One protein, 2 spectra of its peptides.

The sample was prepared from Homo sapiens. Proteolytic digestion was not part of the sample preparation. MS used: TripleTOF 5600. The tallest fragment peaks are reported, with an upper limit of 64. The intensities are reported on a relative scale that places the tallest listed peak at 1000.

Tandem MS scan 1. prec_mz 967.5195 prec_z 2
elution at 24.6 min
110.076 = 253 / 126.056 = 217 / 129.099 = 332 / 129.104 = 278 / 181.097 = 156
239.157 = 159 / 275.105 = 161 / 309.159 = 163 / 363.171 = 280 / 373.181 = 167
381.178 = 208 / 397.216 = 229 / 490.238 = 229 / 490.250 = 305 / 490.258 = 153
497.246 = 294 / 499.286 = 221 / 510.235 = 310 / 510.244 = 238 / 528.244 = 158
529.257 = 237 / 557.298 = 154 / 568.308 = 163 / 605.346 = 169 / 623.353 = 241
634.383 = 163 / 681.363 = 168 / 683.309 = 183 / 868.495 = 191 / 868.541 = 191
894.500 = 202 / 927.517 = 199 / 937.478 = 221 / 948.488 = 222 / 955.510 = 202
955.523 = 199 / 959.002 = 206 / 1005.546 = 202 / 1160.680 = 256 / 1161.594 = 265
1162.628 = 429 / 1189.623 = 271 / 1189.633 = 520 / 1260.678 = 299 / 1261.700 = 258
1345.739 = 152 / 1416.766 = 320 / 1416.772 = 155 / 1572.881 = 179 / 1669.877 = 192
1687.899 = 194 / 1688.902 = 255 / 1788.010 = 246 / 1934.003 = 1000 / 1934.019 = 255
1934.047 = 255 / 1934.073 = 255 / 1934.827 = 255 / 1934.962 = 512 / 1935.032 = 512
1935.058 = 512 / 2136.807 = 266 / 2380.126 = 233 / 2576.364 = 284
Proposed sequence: (-17.03)-QPATFLARSPHVGVKDVE (99%)
Fragment annotation: [(181.097, "a2"), (363.171, "b4-H2O"), (381.178, "b4"), (490.250, "y4"), (490.258, "y9++"), (510.235, "b5-H2O"), (528.244, "b5"), (868.495, "b8"), (927.517, "a9"), (937.478, "b9-H2O"), (955.510, "b9"), (959.002, "parent-NH3++"), (1189.623, "b11"), (1345.739, "b13"), (1572.881, "b15"), (1669.877, "b16-H2O"), (1687.899, "b16"), (1688.902, "b16 isotope"), (1934.019, "parent")]

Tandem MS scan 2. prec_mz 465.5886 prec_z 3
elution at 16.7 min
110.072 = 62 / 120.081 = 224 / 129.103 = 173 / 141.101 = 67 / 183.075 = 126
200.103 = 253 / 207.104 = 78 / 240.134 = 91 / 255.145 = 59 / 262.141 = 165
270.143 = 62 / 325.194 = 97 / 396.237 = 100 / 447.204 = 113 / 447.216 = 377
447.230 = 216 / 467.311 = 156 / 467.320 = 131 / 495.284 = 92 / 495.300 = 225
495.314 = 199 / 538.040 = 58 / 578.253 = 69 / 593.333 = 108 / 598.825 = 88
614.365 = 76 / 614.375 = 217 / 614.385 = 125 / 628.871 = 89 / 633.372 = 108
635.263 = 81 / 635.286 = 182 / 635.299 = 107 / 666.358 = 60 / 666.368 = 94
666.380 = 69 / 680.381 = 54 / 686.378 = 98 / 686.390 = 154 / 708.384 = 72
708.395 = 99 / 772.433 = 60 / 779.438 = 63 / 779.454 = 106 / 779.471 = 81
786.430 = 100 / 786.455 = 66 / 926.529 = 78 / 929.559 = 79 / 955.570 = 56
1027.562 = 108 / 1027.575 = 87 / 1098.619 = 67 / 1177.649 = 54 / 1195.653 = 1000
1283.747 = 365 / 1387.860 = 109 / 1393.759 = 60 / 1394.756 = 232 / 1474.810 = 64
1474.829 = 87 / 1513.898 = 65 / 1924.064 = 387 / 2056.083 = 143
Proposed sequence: AQPATFLARSPHV (99%)
Fragment annotation: [(110.072, "imm. H"), (120.081, "imm. F"), (183.075, "b2-NH3"), (200.103, "b2"), (255.145, "y2"), (270.143, "internal PAT"), (666.368, "y6"), (779.454, "y7"), (926.529, "y8"), (1027.562, "y9"), (1098.619, "y10"), (1177.649, "y11-H2O"), (1195.653, "y11"), (1394.756, "parent")]

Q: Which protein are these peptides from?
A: Progranulin (GRN, P28799).

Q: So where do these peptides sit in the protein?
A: AQPATFLARSPHV (502-514), QPATFLARSPHVGVKDVE (503-520).

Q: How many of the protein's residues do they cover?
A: 19/593 residues (3%).